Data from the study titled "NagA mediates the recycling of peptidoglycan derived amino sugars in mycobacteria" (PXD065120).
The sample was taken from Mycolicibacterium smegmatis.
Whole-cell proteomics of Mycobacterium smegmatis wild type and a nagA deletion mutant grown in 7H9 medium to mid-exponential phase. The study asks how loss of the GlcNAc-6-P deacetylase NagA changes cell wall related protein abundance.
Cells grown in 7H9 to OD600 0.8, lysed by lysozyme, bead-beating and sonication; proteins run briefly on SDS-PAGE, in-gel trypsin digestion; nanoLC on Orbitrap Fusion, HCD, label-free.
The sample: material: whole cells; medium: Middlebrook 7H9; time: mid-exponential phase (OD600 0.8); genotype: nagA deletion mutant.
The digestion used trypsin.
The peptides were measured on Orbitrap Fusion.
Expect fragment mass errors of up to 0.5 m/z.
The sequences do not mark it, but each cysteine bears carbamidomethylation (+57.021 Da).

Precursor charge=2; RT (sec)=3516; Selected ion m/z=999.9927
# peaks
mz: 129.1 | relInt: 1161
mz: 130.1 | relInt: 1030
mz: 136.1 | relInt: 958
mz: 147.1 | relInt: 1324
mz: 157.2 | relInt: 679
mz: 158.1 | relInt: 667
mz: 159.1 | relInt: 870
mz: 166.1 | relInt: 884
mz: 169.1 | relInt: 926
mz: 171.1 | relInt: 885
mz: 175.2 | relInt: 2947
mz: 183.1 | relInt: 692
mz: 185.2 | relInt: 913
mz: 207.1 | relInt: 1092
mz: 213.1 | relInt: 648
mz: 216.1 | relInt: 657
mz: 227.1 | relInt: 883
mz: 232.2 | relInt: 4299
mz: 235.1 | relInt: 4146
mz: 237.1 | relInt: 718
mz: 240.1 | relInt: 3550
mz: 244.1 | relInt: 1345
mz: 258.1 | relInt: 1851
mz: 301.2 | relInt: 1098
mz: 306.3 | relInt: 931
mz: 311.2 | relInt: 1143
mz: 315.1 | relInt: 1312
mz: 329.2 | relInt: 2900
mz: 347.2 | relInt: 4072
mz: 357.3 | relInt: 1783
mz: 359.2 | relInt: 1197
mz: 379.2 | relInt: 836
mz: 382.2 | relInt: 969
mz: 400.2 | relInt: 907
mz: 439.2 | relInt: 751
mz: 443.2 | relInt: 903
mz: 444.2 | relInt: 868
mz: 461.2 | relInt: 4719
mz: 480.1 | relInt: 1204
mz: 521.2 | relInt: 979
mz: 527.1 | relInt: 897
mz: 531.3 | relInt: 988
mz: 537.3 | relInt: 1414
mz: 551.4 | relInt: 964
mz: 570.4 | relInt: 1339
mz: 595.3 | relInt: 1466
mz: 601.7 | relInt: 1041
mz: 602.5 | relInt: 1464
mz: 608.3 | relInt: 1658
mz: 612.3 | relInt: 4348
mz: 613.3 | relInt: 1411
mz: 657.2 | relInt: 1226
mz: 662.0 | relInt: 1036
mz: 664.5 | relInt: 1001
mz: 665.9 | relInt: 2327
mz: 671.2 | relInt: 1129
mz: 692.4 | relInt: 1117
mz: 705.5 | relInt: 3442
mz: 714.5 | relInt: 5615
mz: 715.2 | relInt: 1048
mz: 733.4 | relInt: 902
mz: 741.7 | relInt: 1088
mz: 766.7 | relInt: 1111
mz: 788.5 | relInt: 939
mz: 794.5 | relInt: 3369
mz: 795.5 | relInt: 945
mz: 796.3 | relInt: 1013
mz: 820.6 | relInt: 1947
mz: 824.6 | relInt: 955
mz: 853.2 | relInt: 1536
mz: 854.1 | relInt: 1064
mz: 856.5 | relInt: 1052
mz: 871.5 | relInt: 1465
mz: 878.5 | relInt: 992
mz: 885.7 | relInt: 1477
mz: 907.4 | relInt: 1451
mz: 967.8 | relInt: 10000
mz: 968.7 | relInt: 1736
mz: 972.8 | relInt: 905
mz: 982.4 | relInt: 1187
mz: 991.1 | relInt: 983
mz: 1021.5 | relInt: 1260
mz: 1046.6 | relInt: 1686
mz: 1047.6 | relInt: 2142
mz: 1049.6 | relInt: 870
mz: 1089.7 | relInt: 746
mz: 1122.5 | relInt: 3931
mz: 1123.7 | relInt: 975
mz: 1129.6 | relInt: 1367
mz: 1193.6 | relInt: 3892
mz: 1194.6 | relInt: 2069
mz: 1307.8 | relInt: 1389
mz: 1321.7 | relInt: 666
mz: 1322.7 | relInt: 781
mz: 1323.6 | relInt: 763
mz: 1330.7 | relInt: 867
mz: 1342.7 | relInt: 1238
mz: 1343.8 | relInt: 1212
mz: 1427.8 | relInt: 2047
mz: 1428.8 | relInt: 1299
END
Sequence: ASVAAGDPHATNIWAGTGFR, confident, 99%
Chemical formula: C88H131N27O27 | Theoretical neutral mass: 1997.9708 Da | Intensity explained: 35% | Cleavages seen: 14 of 19 | Order taken from the database: A1-V3, G6-D7, G16-T17, G18-F19
Peak identities:
ion	m/z
y1-H2O	157.2
y1	175.2
b3-H2O	240.1
b3	258.1
a4	301.2
b4-H2O	311.2
b4	329.2
y3	379.2
b5-H2O	382.2
b5	400.2
b6-H2O	439.2
y5	537.3
y6	608.3
y12^2	665.9
y13-H2O^2	705.5
y13^2	714.5
y7	794.5
y7 13C	795.5
y17^2	871.5
y8	907.4
precursor-H2O^2	991.1
y9	1021.5
y10	1122.5
y10 13C	1123.7
y11	1193.6
y11 13C	1194.6
y12	1330.7
y13	1427.8
y13 13C	1428.8